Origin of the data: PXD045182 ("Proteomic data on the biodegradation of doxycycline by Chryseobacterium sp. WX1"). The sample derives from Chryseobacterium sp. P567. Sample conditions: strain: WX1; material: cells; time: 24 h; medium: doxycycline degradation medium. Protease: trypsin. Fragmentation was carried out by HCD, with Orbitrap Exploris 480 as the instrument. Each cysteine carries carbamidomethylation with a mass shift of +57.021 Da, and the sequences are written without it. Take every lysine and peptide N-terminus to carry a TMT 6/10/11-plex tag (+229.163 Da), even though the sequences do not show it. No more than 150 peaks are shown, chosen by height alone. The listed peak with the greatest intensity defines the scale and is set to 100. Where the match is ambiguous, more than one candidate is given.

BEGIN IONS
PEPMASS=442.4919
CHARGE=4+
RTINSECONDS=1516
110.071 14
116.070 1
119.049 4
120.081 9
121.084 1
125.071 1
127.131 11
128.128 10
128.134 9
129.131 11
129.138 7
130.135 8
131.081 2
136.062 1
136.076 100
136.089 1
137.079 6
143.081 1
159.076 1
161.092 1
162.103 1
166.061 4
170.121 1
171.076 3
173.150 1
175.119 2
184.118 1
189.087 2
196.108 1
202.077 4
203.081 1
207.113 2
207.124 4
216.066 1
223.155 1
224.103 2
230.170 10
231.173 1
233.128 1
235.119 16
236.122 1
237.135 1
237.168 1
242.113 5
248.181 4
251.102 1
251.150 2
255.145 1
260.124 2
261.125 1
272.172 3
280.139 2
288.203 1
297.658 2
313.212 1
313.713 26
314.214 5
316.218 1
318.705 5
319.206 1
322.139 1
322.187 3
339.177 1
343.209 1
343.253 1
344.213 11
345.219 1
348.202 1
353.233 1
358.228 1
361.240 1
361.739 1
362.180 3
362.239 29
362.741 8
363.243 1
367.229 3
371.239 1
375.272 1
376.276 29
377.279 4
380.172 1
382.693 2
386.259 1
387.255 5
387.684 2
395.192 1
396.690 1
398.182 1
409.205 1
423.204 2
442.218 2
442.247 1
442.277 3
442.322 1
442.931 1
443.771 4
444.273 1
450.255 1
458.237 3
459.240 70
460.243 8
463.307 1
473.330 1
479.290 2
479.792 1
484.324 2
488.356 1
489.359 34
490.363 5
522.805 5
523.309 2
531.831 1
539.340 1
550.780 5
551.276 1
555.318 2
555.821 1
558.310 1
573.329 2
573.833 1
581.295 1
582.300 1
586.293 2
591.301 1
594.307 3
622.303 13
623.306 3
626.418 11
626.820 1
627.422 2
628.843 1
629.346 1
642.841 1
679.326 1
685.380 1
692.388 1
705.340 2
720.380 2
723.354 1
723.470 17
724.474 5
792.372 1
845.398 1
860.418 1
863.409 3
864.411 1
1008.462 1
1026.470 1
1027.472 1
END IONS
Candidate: NDYTSAYPHLK
P(correct): 99%
Modified residues: only the fixed ones; Chemical formula: C75[13C]8H125N17[15N]2O23; Mass error: -1.1 ppm; Backbone bonds with an ion: 9 of 10; Precursor neutral mass: 1765.938 Da; Order not fixed by the main ion series: A6-Y7
Fragment assignments:
110.071 → imm(H)
127.131 → reporter ion
128.128 → reporter ion
128.134 → reporter ion
129.131 → reporter ion
129.138 → reporter ion
130.135 → reporter ion
131.081 → int. SA-CO
136.076 → imm(Y)
137.079 → imm(Y) M+1
159.076 → int. SA
161.092 → int. TS-CO
171.076 → int. TS-H2O
189.087 → int. TS
207.124 → int. PH-CO
223.155 → int. HL-CO
230.170 → whole tag
231.173 → whole tag M+1
233.128 → int. YP-CO
235.119 → int. PH
236.122 → int. PH M+1
242.113 → int. TSA-H2O
251.150 → int. HL
260.124 → int. TSA
261.125 → int. YP
313.713 → y3++
314.214 → y3++ M+1
316.218 → a1
322.139 → int. SAY
344.213 → b1
345.219 → b1 M+1
348.202 → int. PHL
362.239 → y4++
362.741 → y4++ M+1
363.243 → y4++ M+2
376.276 → y1
377.279 → y1 M+1
398.182 → int. YPH
459.240 → b2
460.243 → b2 M+1
479.290 → y6++
479.792 → y6++ M+1
489.359 → y2
490.363 → y2 M+1
522.805 → y7++
523.309 → y7++ M+1
573.329 → y8++
573.833 → y8++ M+1
594.307 → a3
622.303 → b3
623.306 → b3 M+1
626.418 → y3
627.422 → y3 M+1
705.340 → b4-H2O
723.354 → b4
723.470 → y4
724.474 → y4 M+1
792.372 → b5-H2O
863.409 → b6-H2O
864.411 → b6-H2O M+1
1026.470 → b7-H2O
1027.472 → b7-H2O M+1